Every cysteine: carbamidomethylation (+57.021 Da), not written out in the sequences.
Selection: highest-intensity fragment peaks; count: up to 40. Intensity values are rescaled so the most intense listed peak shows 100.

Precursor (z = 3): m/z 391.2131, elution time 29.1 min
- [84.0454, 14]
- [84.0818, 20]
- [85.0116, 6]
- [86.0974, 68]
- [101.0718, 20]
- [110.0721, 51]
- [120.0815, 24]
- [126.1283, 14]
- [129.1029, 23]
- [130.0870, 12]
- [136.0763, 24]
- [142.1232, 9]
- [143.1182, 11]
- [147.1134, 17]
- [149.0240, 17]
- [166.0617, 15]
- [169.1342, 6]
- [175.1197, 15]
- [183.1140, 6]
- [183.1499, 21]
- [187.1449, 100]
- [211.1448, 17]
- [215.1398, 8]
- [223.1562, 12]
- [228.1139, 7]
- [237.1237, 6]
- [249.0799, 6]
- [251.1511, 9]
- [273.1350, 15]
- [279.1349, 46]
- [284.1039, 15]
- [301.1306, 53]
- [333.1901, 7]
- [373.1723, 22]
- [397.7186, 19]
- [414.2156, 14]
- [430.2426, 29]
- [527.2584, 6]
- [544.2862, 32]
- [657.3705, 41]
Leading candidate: TIYHINPTGR
Est. probability: 0.99
Formula: C52H82N16O15; Theoretical neutral mass: 1170.6146 Da; Cleavages seen: 7 of 9; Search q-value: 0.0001; Measured neutral mass: 1170.617 Da; Order taken from the database: T1-I2, T8-G9
Fragment ions:
86.0974  Imm-L/I
110.0721  Imm-H
136.0763  Imm-Y
175.1197  y1
187.1449  a2
215.1398  b2
223.1562  int. HI-CO
251.1511  int. HI
273.1350  int. YH-CO
301.1306  int. YH
333.1901  y3
397.7186  y7^2
414.2156  int. IYH
430.2426  y4
527.2584  y5-NH3
544.2862  y5
657.3705  y6

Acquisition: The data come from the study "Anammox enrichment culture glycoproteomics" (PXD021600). The study's record names Candidatus Kuenenia stuttgartensis and Candidatus Brocadia sapporoensis. Conditions of this sample: material: enrichment culture biomass. Proteolytic enzyme: trypsin. The measurements used Q Exactive as the mass spectrometer and HCD for fragmentation.